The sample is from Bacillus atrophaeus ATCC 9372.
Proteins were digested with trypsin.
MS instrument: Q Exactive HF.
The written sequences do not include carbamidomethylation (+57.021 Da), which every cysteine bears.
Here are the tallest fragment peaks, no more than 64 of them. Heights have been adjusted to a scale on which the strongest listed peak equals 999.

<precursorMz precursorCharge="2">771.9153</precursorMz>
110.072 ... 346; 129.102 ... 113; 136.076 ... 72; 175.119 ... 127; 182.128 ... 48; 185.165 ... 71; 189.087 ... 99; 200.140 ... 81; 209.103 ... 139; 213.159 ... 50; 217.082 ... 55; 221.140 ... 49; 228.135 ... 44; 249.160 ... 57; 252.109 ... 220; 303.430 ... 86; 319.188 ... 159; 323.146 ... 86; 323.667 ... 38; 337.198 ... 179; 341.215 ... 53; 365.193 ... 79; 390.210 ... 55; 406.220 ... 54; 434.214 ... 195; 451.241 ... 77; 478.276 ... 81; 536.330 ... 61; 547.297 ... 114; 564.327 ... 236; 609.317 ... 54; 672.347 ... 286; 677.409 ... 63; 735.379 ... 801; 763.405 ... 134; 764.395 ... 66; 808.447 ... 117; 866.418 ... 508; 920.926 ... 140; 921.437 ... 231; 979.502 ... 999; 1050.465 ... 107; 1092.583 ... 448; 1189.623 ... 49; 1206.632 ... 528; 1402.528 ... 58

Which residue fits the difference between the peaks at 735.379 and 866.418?
The gap comes to 131.039. The residue that fits is methionine (M), residue mass 131.040.

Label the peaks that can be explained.
m/z 175.119: y1
m/z 390.210: y3
m/z 735.379: y6
m/z 866.418: y7
m/z 979.502: y8
m/z 1092.583: y9
m/z 1206.632: y10
m/z 672.347: y11++
m/z 200.140: b2
m/z 337.198: b3
m/z 451.241: b4
m/z 564.327: b5
m/z 677.409: b6
m/z 808.447: b7
m/z 182.128: b2-H2O
m/z 319.188: b3-H2O
m/z 434.214: b4-NH3
m/z 547.297: b5-NH3
m/z 536.330: a5
m/z 763.405: precursor-NH3++
m/z 209.103: int. AH
m/z 228.135: int. NI
m/z 252.109: int. HN
m/z 323.146: int. AHN
m/z 341.215: int. NIL
m/z 365.193: int. HNI
m/z 478.276: int. HNIL
m/z 110.072: Imm-H

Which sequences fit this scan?
#1 KAHNILMPTFSQR	secure, 99%

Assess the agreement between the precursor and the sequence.
Theoretical m/z = 771.9141, thus error = +1.5 ppm.

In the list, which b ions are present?
b2, b3, b4, b5, b6 and b7.

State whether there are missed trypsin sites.
n = 1; after K1.

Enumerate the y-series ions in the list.
y1, y3, y6, y7, y8, y9, y10 and y11.